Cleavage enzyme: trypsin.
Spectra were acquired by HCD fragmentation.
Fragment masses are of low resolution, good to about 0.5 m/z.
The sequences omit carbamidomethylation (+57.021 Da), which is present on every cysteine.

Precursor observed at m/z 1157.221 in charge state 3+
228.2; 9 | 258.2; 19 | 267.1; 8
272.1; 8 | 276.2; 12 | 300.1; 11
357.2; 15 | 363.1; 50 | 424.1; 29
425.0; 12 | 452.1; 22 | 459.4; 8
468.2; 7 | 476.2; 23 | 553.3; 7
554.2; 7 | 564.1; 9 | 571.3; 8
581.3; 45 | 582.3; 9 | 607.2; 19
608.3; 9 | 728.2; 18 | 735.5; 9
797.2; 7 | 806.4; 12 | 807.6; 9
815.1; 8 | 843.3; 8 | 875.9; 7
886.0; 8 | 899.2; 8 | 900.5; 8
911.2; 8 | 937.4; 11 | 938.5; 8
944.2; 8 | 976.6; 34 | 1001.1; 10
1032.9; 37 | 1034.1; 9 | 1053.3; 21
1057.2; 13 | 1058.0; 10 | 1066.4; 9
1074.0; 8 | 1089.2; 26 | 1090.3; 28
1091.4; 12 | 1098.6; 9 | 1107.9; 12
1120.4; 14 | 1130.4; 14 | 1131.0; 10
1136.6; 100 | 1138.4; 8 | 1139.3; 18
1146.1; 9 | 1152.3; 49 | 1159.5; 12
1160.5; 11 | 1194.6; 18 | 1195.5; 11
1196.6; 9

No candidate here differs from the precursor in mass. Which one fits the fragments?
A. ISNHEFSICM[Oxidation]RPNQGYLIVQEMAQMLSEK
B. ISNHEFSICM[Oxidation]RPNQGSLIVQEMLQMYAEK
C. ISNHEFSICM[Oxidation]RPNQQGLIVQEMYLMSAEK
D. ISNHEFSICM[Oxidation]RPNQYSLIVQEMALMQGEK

ISNHEFSICM[Oxidation]RPNQGYLIVQEMAQMLSEK, option A.

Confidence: firm, 99%
Peaks accounted for: y2-H2O (258.2) | y2 (276.2) | y3 (363.1) | a4 (424.1) | b4 (452.1) | y4-NH3 (459.4) | y4 (476.2) | a5 (553.3) | b5-NH3 (564.1) | b5 (581.3) | b5 isotope (582.3) | y5 (607.2) | y5 isotope (608.3) | b6 (728.2) | y6 (735.5) | b7-H2O (797.2) | y7 (806.4) | b7 (815.1) | b8-NH3 (911.2) | y8 (937.4) | y8 isotope (938.5) | b17++ (1032.9) | y9 (1066.4) | b18++ (1089.2) | b19++ (1138.4) | y10 (1194.6) | y10 isotope (1195.5)